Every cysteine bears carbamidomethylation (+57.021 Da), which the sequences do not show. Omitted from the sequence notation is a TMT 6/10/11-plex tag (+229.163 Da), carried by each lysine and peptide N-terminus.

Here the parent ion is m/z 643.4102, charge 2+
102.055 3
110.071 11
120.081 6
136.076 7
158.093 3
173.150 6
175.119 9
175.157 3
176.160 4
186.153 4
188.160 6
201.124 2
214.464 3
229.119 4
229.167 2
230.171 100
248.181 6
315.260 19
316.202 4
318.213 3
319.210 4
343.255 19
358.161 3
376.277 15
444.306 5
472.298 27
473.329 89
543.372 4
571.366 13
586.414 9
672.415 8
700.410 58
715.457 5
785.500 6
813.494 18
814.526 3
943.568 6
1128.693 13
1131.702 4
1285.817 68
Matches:
1) IEVEIPK (99%)
PTMs: only the fixed ones | Molecular formula: C54[13C]8H106N10[15N]2O16 | Calculated mass: 1284.8059 Da | Precursor error: -0.0 ppm | Intensity explained: 83% | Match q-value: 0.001 | From protein: RNA polymerase-associated protein LEO1 (LEO1, Q8WVC0) | Neutral mass: 1284.806 Da
Assigned peaks:
102.055,immonium E
201.124,internal EV-CO
229.119,internal EV
230.171,cleaved tag
315.260,a(1)
343.255,b(1)
358.161,internal EVE
376.277,y(1)
444.306,a(2)
472.298,b(2)
473.329,y(2)
543.372,a(3)
571.366,b(3)
586.414,y(3)
672.415,a(4)
700.410,b(4)
715.457,y(4)
785.500,a(5)
813.494,b(5)
814.526,y(5)
943.568,y(6)
1285.817,precursor

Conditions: Material from Homo sapiens was analysed. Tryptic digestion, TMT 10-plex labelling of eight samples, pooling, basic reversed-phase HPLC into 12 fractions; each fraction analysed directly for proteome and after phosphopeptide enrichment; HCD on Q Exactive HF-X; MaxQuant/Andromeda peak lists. Conditions of this sample: strain: iPSC line with NKX2-1 GFP and SFTPC tdTomato reporters; material: iPSC-derived alveolar epithelial type 2 cells; genotype: doxycycline-inducible KRAS G12D in AAVS1; extract: whole proteome; tmt mix: doxycycline vs vehicle. Digestion: trypsin. Data acquired on Q Exactive HF-X. Multiply charged fragments may be listed at their singly charged m/z, since the data were charge-deconvoluted.